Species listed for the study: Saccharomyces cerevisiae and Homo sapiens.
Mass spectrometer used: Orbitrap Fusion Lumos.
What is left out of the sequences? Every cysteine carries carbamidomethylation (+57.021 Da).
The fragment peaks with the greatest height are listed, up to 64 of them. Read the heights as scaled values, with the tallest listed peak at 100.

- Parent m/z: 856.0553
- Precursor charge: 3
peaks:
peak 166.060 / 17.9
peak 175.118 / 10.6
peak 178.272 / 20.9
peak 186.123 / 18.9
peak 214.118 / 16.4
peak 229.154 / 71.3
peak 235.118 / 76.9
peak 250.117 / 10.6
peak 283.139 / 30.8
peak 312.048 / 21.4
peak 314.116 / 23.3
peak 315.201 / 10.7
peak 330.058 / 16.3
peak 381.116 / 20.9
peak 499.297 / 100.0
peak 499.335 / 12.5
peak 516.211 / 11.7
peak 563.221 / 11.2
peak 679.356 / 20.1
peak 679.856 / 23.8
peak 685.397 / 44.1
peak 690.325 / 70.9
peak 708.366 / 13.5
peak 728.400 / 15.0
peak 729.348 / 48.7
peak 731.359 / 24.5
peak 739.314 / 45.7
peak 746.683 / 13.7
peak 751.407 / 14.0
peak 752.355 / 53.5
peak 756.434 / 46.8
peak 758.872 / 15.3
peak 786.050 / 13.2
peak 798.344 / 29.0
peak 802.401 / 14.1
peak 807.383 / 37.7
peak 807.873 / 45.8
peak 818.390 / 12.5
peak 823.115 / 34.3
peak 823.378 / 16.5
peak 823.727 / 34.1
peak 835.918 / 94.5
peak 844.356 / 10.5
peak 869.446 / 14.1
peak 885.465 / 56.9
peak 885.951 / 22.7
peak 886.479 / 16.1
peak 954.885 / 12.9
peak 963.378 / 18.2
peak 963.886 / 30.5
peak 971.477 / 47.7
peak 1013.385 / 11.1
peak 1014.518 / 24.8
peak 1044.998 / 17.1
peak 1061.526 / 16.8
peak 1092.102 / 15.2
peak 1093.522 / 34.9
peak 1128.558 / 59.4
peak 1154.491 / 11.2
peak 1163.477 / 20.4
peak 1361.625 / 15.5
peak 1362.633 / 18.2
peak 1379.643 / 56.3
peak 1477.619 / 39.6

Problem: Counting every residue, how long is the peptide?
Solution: The peptide has 23 residues.

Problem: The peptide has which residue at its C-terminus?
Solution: Arginine, i.e. R.

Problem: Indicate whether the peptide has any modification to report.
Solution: Yes, report phosphorylation on S3 and oxidation on M5.

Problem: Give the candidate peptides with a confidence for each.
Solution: NVS(+79.97)PM(+15.99)GDVPTDTKNEEASVPINR (firm, 99%)

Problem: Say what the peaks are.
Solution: y1 (175.118), a2 (186.123), b2 (214.118), b3-H3PO4 (283.139), b3 (381.116), y4 (499.297), internal PM(+15.99)GDV (516.211), y12^2 (679.356), y12^2 iso1 (679.856), y6 (685.397), y20^3 (729.348), y7 (756.434), b8-H3PO4 (798.344), y15^2 (835.918), y18^2 (971.477), y9 (1014.518), y19^2 (1044.998), y20-CH4SO^2 (1061.526), y20^2 (1093.522), y10 (1128.558)